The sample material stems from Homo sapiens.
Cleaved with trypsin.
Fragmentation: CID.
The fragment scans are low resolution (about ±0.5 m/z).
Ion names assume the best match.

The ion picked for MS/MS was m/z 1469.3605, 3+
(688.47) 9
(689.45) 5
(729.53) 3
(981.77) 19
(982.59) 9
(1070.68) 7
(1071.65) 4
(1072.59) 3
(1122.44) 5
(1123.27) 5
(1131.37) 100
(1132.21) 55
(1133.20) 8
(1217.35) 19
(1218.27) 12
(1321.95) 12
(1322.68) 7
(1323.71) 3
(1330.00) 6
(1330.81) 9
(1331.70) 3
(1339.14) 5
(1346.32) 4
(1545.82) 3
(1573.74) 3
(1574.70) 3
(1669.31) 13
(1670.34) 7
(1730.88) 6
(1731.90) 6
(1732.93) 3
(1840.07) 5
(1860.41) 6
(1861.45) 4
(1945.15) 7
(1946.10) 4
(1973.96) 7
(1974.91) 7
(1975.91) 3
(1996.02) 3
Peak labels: {"y6": 688.47, "y13": 1545.82, "y16^2+ +RME": 981.77, "y19^2+ +PSD": 1131.37, "y21^2+ +GD": 1217.35, "b4": 729.53, "b7 +PED": 1070.68, "b13": 1730.88, "b15 +QD": 1973.96, "y6 isotope": 689.45, "b7 isotope": 1071.65, "b13 isotope": 1731.90, "b15 isotope": 1974.91}
Interpretation: (tmtpro)-LTPLPEDNSMNVDQDGDPSDRMEVQEQEEDISSLIR
Assignment confidence: 0.60
Neutral mass: 4405.060 Da